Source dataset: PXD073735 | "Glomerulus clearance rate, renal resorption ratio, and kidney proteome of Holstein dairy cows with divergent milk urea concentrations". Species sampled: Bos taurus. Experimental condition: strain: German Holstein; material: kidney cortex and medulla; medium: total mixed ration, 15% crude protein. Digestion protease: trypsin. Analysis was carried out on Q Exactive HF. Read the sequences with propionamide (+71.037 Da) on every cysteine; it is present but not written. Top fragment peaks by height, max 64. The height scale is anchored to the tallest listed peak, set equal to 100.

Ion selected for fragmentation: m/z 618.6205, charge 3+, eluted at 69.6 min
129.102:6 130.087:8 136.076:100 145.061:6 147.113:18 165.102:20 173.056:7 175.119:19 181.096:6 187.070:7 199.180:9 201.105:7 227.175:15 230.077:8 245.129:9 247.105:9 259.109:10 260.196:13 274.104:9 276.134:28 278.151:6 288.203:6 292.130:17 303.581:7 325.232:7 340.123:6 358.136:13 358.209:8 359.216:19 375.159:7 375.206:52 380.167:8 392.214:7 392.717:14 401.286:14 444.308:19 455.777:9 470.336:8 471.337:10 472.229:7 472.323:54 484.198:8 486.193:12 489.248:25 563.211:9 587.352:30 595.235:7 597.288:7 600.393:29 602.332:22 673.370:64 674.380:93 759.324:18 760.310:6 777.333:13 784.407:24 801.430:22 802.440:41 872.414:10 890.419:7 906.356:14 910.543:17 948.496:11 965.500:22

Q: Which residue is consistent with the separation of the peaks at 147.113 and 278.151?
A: It works out to 131.038, which fits methionine (M) (residue mass 131.040).

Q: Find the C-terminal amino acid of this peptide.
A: Residue: lysine (K).

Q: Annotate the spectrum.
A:
y1+	147.113
y2+	278.151
y3+	375.206
y4+	489.248
y4++	245.129
y5+	602.332
y6+	673.370
y7+	801.430
y8+	948.496
b2+	173.056
b3+	230.077
b4+	358.136
b5+	486.193
b9+	906.356
y1-H2O+	129.102
y1-NH3+	130.087
y7-NH3+	784.407
b4-H2O+	340.123
a2+	145.061
int SGE	274.104
int FSG	292.130

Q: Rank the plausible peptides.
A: DGGQQFSGEFQALNPMK (99%)